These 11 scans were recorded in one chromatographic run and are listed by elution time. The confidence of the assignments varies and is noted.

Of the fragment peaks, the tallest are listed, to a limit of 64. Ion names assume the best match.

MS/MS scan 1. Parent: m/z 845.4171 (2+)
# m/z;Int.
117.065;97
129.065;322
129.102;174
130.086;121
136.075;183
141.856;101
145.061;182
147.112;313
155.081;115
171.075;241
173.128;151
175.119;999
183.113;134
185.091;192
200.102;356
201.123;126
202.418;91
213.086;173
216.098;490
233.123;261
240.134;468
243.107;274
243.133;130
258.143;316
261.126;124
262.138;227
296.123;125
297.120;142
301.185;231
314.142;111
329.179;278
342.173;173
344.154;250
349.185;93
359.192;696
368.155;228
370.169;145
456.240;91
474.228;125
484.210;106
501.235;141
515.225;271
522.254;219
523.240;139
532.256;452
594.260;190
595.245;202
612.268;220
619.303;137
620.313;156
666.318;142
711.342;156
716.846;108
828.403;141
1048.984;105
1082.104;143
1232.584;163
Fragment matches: y1 +K (147.112); y2 +D (262.138); y3 +P (359.192); y4 +Y (522.254); y12 (1232.584); b2 +IS (201.123); b3 +G (258.143); b4 +A (329.179); y1-H2O (129.102); y1-NH3 (130.086); b2-H2O (183.113); b3-H2O (240.134); a2 (173.128); a4 (301.185); int. SGA (216.098); int. GAN (243.107); int. ANQ (314.142); int. NQV (342.173); int. SGAQ (344.154); int. QPGS (370.169); int. PGSGAN (484.210); imm Y (136.075)
Call: ISGAQPGSGANQVYPDK at M+1, probability 95%
Intensity explained: 44% | Bond coverage: 8 of 16 | Protein match: Uncharacterized protein (CHLRE_06g263200v5, A0A2K3DMU7) | Neutral mass: 1688.820 Da (M+1 peak) | Residues whose order the peaks leave open: I1-S2, P6-V13

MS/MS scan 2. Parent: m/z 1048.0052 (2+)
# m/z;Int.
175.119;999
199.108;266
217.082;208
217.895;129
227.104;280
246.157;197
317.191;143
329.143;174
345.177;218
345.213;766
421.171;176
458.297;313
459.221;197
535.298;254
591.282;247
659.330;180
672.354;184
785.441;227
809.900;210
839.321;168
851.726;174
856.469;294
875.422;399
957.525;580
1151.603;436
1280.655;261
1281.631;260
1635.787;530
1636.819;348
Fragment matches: y1 +R (175.119); y2 +A (246.157); y3 +A (317.191); y5 +FA (535.298); y6 +H (672.354); y7 +L (785.441); y8 +A (856.469); y9 +T (957.525); y11 +GH (1151.603); y12 +E (1280.655); y15 +PEE (1635.787); y16^2+ +N (875.422); b3 +KSE (345.177); b4 +N (459.221); y15-NH3^2+ (809.900); b2-NH3 (199.108); int. SE (217.082); int. PE (227.104)
Call: KSENPEEEGHTALHFAAAR at M+1, probability 99%
Intensity explained: 67% | Bond coverage: 12 of 18 | Protein match: Flagellar associated protein (CHLRE_14g614850v5, A0A2K3CXH6) | Neutral mass: 2093.996 Da (M+1 peak) | Residues whose order the peaks leave open: K1-E3, P5-E7, G9-H10, F15-A16

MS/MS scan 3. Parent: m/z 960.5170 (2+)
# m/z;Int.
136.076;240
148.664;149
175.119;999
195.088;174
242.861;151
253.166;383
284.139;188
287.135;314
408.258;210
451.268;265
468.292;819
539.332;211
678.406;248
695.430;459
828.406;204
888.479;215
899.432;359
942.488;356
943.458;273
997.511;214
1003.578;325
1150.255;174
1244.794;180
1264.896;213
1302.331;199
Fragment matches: y1 +R (175.119); y4 +PPV (468.292); y6 +AR (695.430); b4 (287.135); b9 (828.406); b10 +A (899.432); y4-NH3 (451.268); y6-NH3 (678.406); int. GH (195.088)
Call: ATGGFTVGHAPLDARPPVR at M+1, probability 90%
Intensity explained: 51% | Bond coverage: 6 of 18 | Neutral mass: 1919.019 Da (M+1 peak) | Residues whose order the peaks leave open: A1-G4, F5-H9, P11-D13, A14-R15, P16-V18

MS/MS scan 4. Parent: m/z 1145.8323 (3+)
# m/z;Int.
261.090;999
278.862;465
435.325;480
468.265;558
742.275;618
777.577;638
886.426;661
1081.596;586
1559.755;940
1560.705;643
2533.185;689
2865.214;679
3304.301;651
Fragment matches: y4 (468.265); y8 (886.426); y14 (1559.755); b2 +ME (261.090)
Call: MEYPPPPMGEDDEEEKPGDKFEGTMEHGVR at M+2, probability 60%
Neutral mass: 3434.475 Da (M+2 peak)

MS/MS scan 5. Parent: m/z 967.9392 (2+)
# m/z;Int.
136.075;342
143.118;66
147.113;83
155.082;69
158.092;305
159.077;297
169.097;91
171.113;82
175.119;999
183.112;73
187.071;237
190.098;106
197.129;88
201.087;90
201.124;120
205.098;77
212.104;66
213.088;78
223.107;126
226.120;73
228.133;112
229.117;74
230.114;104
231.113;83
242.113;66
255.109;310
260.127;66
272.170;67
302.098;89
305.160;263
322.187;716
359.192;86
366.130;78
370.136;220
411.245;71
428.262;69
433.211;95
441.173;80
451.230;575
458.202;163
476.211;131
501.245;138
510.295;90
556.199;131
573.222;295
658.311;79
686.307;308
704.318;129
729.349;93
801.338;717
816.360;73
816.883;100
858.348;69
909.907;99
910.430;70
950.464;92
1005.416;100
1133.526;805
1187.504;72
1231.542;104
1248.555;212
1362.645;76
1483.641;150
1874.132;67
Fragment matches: y1 +R (175.119); y2 +F (322.187); y3 +E (451.230); y6 +SYD (816.360); y9 +GFL (1133.526); y10 +N[+0.9840] (1248.555); y13^2+ +RDL (816.883); y15^2+ +AD (909.907); b2 +DA (187.071); b3 +D (302.098); b4 +R (458.202); b5 +D (573.222); b6 +L (686.307); b7 +N[+0.9840] (801.338); b8 +G (858.348); b9 +F (1005.416); b13 (1483.641); y1-NH3 (158.092); y2-NH3 (305.160); y3-H2O (433.211); y10-NH3 (1231.542); b4-NH3 (441.173); b5-NH3 (556.199); a2 (159.077); a6 (658.311); int. LS-H2O (183.112); int. LS (201.124); int. GF (205.098); int. DL (229.117); int. SYD (366.130); imm Y (136.075)
Call: DADRDLN[+0.9840]GFLSYDEFR at M+1, probability 90%
Intensity explained: 71% | Bond coverage: 13 of 15 | Protein match: Dynein 18 kDa light chain, flagellar outer arm (Q39584) | Neutral mass: 1933.864 Da (M+1 peak) | Residues whose order the peaks leave open: S11-D13

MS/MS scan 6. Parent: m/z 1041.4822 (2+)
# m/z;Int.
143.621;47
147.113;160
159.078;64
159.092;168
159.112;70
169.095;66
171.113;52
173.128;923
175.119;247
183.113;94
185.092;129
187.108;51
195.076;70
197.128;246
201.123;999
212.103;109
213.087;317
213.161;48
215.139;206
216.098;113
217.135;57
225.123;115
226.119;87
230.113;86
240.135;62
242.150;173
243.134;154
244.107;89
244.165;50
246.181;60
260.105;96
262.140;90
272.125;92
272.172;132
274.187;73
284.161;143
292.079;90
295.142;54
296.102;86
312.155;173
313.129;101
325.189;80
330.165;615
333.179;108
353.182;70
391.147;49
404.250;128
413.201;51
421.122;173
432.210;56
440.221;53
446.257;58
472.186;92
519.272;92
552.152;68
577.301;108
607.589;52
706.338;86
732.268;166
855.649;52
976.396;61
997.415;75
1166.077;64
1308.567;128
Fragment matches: y1 +K (147.113); y2 +D (262.140); y3 +A (333.179); y4 +L (446.257); y5 +M (577.301); y6 +E (706.338); y8 +C[+57.0215]M (997.415); y11 +PDV (1308.567); b2 +SL (201.123); b3 +E (330.165); b2-H2O (183.113); b3-H2O (312.155); a2 (173.128); int. PD-CO (185.092); int. QT-H2O (212.103); int. PD (213.087); int. LE-CO (215.139); int. LE-H2O (225.123); int. QT (230.113); int. IQ (242.150); int. LE (243.134); int. VC[+57.0215] (260.105); int. C[+57.0215]M (292.079); int. VC[+57.0215]M (391.147); int. TPDV (413.201); int. C[+57.0215]ME (421.122); int. PDVC[+57.0215] (472.186); int. PDVC[+57.0215]ME (732.268)
Call: SLEIQTTPDVC[+57.0215]MEMLADK at M+1, probability 55%; else SLEIQ[+0.9840]TTPDVC[+57.0215]MEMLADK, probability 40%
Protein match: Intraflagellar transport protein 57 (IFT57, Q2XQY7) | Neutral mass: 2080.950 Da (M+1 peak)

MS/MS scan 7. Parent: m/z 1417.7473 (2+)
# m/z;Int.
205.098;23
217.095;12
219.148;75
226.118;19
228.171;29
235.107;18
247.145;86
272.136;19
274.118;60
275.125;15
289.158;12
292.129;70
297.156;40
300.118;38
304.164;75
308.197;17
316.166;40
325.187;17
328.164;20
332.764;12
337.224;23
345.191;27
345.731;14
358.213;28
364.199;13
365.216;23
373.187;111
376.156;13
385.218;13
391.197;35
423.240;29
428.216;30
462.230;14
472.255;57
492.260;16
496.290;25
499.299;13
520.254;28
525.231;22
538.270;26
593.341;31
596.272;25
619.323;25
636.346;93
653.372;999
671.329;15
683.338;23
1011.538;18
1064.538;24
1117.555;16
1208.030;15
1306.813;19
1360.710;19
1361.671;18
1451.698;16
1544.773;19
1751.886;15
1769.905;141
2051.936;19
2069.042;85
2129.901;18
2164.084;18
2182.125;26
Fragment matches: y2 +NR (289.158); y4 +PL (499.299); y6 +PG (653.372); y10 (1011.538); y17 (1769.905); y20 +PSD (2069.042); b2 +FV (247.145); b3 +G (304.164); b5 +FS (538.270); b10 (1064.538); b13 +PQA (1360.710); y2-NH3 (272.136); y3-NH3 (385.218); y6-NH3 (636.346); y17-H2O (1751.886); b5-H2O (520.254); b6-H2O (619.323); b21-NH3 (2164.084); a2 (219.148); int. GF (205.098); int. PQ (226.118); int. VK (228.171); int. FS (235.107); int. GFS-H2O (274.118); int. GFS (292.129); int. PQA (297.156); int. PSD (300.118); int. PLN (325.187); int. PGPL (365.216); int. VGFS (391.197); int. KPSD (428.216); int. PSDPQ (525.231)
Call: FVGFSVKPSDPQAITFTATADPGPLNR at M+1, probability 85%
Intensity explained: 75% | Bond coverage: 10 of 26 | Protein match: Flagellar associated protein (CHLRE_02g081050v5, A0A2K3E0J7) | Neutral mass: 2833.480 Da (M+1 peak) | Residues whose order the peaks leave open: F1-V2, F4-S5, V6-K7, P8-D10, P11-A13, I14-T17, A18-D21, P22-G23, P24-L25, N26-R27

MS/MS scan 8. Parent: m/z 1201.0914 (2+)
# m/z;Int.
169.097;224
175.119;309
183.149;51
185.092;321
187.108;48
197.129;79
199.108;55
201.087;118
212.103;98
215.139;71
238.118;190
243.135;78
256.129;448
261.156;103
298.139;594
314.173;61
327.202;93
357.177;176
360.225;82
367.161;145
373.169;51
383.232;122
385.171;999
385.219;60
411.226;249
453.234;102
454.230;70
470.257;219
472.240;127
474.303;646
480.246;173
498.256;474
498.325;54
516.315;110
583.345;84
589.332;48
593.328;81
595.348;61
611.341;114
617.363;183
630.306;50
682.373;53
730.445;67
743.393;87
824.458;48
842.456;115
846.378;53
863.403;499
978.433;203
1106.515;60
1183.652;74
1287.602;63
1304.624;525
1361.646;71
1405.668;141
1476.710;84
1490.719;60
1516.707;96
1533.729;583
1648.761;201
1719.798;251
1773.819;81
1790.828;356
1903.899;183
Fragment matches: y1 +R (175.119); y4 +SVI (474.303); y5 +D (589.332); y7 +NC[+57.0215] (863.403); y8 +D (978.433); y9 +K (1106.515); y11 +PT (1304.624); y12 +T (1405.668); y13 +A (1476.710); y14 +G (1533.729); y15 +D (1648.761); y16 +A (1719.798); y17 +A (1790.828); y18 +L (1903.899); b2 +SP (185.092); b3 +A (256.129); b4 +E (385.171); b5 +I (498.256); b6 +L (611.341); b7 +A (682.373); y7-NH3 (846.378); y11-NH3 (1287.602); y14-NH3 (1516.707); y17-NH3 (1773.819); b3-H2O (238.118); b4-H2O (367.161); b5-H2O (480.246); b6-H2O (593.328); a4 (357.177); a5 (470.257); a6 (583.345); int. PA (169.097); int. SV (187.108); int. TP (199.108); int. AE (201.087); int. EI-CO (215.139); int. EI (243.135); int. PAE (298.139); int. AEI (314.173); int. PTK (327.202); int. PAEI (411.226); int. PAEILA (595.348)
Call: SPAEILAADGATPTKDNC[+57.0215]DSVIR, probability 99%
Intensity explained: 84% | Bond coverage: 17 of 22 | Neutral mass: 2400.168 Da | Specificity: one end was not made by the enzyme | Residues whose order the peaks leave open: S1-P2, P13-T14, N17-C18, S20-I22

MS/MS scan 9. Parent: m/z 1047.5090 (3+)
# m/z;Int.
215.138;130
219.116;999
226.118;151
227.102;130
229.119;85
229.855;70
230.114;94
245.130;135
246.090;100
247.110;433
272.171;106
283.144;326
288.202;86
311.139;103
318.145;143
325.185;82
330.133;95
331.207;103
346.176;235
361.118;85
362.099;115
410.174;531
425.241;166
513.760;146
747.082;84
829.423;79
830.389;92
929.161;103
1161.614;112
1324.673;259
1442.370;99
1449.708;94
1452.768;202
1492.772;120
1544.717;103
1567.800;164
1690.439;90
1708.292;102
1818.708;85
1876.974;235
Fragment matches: y2 +LR (288.202); y10 (1161.614); y11 +Y (1324.673); y12 +K (1452.768); y13 +D (1567.800); y16 +PLV (1876.974); b2 +M[+15.9949]V (247.110); b3 +Y (410.174); b3-CH4SO (346.176); a2 (219.116); int. TQ (230.114); int. MN (246.090); int. YF-CO (283.144); int. YF (311.139); int. DMN (361.118); int. DDM (362.099); int. PLVD (425.241)
Call: M[+15.9949]VYFVDDMNMPLVDKYDTQSSIELLR at M+2, probability 85%
Intensity explained: 64% | Bond coverage: 8 of 25 | Neutral mass: 3139.505 Da (M+2 peak) | Residues whose order the peaks leave open: M1-V2, F4-M10, P11-V13, D17-L24, L25-R26

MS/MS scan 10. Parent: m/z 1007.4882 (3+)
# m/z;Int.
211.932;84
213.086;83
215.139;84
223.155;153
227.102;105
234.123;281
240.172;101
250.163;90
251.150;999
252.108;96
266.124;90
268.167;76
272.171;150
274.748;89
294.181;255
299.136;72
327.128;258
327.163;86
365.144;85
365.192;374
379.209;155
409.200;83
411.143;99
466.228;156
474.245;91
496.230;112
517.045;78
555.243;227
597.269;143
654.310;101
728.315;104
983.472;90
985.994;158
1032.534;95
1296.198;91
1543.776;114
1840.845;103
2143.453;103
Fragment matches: y2 +FK (294.181); y4 +GD (466.228); y5 +M (597.269); y5^2+ (299.136); y6 +M (728.315); b2 +LH (251.150); b3 +N (365.192); b4 +M (496.230); a2 (223.155); int. PD (213.086); int. HN (252.108); int. HQ (266.124); int. PDN (327.128); int. IHQ (379.209); int. PDNVE (555.243); int. PDNVEV (654.310)
Call: LHNMVPDNVEVIHQIATTYDMMGDFK at M+2, probability 85%
Intensity explained: 59% | Bond coverage: 7 of 25 | Neutral mass: 3019.443 Da (M+2 peak) | Residues whose order the peaks leave open: L1-H2, V5-D20, G23-D24, F25-K26

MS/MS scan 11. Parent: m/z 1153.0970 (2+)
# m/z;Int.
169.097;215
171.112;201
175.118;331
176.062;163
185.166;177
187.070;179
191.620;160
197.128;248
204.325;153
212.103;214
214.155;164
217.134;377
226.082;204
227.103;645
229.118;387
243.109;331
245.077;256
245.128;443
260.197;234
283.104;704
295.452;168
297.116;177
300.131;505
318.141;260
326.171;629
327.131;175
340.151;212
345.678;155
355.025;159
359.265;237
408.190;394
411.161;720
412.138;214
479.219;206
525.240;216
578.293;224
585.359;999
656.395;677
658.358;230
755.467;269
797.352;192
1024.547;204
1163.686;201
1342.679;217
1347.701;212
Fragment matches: y2 +LK (260.197); y3 +V (359.265); y5 +PE (585.359); y6 +A (656.395); y7 +V (755.467); b2 +EG (187.070); b3-H2O (283.104); b4-H2O (411.161); int. GNQ (300.131); int. PEV (326.171); int. PFY (408.190); int. PFYVA (578.293)
Call: EGNQLDEIVGSPFYVAPEVLK at M+1, probability 90%
Intensity explained: 42% | Bond coverage: 6 of 20 | Protein match: Calcium-dependent protein kinase (CHLRE_19g750597v5, A0A2K3CND8) | Neutral mass: 2304.179 Da (M+1 peak) | Residues whose order the peaks leave open: E1-G2, N3-Y14, P17-E18, L20-K21

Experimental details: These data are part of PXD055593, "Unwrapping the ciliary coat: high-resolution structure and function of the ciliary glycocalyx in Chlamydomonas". Taxon: Chlamydomonas reinhardtii. Recorded for this sample: strain: M32; genotype: wild type; material: isolated cilia. Proteins were subjected to digestion with trypsin. MS instrument: Q Exactive HF | fragmentation: HCD.